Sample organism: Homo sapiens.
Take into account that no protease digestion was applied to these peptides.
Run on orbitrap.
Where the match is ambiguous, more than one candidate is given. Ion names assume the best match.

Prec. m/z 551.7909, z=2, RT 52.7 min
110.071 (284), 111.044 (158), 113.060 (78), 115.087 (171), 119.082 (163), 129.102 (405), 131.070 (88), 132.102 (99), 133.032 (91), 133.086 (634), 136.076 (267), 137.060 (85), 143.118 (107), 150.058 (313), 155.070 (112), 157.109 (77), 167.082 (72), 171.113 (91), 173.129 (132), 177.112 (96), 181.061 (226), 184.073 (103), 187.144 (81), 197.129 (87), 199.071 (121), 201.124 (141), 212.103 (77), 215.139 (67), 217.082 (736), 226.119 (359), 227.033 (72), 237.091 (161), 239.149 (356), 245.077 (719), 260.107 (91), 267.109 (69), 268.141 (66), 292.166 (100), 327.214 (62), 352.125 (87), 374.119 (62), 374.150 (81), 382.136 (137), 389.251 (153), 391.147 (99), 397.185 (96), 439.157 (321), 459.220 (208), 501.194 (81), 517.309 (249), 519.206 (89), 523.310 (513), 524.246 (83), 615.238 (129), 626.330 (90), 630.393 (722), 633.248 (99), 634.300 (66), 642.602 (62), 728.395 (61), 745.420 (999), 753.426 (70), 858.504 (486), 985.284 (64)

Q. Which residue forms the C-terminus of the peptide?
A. Leucine or isoleucine (L/I)

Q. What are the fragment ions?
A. 132.102 = y1 +L, 389.251 = y3 +RT, 517.309 = y4 +Q, 630.393 = y5 +L, 745.420 = y6 +D, 858.504 = y7 +L, 245.077 = b2 +DE, 215.139 = y2-H2O, 728.395 = y6-NH3, 217.082 = a2

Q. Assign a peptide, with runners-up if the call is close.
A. DELDLQRTL
Confidence: near certain, 99%

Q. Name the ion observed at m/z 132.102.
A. Peak m/z 132.102 -> y1: the last residue (L), charge 1+.

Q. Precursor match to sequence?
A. Referenced to the computed m/z of 551.7906, the error is +0.6 ppm.

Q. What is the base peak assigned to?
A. m/z 745.420 is y6: the last 6 residues (DLQRTL), charge 1+.

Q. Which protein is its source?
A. Ras GTPase-activating protein 4 (RASA4, O43374), residues 553 to 561; number of other genes with the same peptide: 1.